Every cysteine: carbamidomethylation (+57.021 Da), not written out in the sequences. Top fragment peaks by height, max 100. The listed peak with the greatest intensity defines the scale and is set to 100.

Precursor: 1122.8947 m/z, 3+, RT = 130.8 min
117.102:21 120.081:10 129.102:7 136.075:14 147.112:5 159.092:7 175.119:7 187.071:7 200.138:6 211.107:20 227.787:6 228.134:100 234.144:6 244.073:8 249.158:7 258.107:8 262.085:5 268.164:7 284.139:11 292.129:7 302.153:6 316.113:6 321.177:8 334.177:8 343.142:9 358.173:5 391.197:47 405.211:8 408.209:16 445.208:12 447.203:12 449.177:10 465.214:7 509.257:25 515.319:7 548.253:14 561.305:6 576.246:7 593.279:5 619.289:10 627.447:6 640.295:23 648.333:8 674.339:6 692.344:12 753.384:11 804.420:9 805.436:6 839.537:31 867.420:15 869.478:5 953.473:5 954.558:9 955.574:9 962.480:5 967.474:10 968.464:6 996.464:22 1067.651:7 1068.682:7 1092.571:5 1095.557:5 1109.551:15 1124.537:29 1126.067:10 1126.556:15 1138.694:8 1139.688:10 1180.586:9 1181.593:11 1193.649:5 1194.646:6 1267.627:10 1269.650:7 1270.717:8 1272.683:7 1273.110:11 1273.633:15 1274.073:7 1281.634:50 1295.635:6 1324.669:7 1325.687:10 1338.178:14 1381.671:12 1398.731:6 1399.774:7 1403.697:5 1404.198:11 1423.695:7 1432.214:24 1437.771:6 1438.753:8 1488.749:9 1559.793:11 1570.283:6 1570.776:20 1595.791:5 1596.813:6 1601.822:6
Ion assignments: y1+ at 147.112 | y2+ at 234.144 | y3+ at 321.177 | y4+ at 408.209 | y5+ at 509.257 | y6+ at 640.295 | y7+ at 753.384 | y8+ at 867.420 | y9+ at 996.464 | y10+ at 1109.551 | y11+ at 1180.586 | y12+ at 1267.627 | y13+ at 1381.671 | y15+ at 1595.791 | y21++ at 1126.067 | y24++ at 1281.634 | y25++ at 1338.178 | y26++ at 1403.697 | y27++ at 1432.214 | y28++ at 1488.749 | y29++ at 1570.283 | b2+ at 228.134 | b3+ at 391.197 | b5+ at 561.305 | b6+ at 692.344 | b7+ at 805.436 | b11+ at 1272.683 | y1-H2O+ at 129.102 | y24-NH3++ at 1273.110 | y27-NH3++ at 1423.695 | b2-NH3+ at 211.107 | b6-H2O+ at 674.339 | a2+ at 200.138 | int. QY at 292.129 | int. LGM at 302.153 | int. YLG at 334.177 | int. QYL at 405.211 | int. YLGM at 465.214 | imm(Y) at 136.075 | y11+ 13C at 1181.593 | y26++ 13C at 1404.198 | y29++ 13C at 1570.776
Possible sequences:
- VQYLGMLPVDRPVGMDTLNSAIENLMTSSSK [near certain]
Modifications: none
Formula: C144H240N38O48S3
Precursor mass error: -1.4 ppm
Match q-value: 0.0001
Protein: Amyloid beta precursor protein binding family B member 2 (Apbb2, Q9DBR4)
Residues: 594-624
Neutral mass: 3365.662 Da

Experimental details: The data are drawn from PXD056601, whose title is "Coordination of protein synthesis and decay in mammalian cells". Species: Mus musculus. enzyme=trypsin. MS instrument: Orbitrap Exploris 480 | fragmentation: HCD.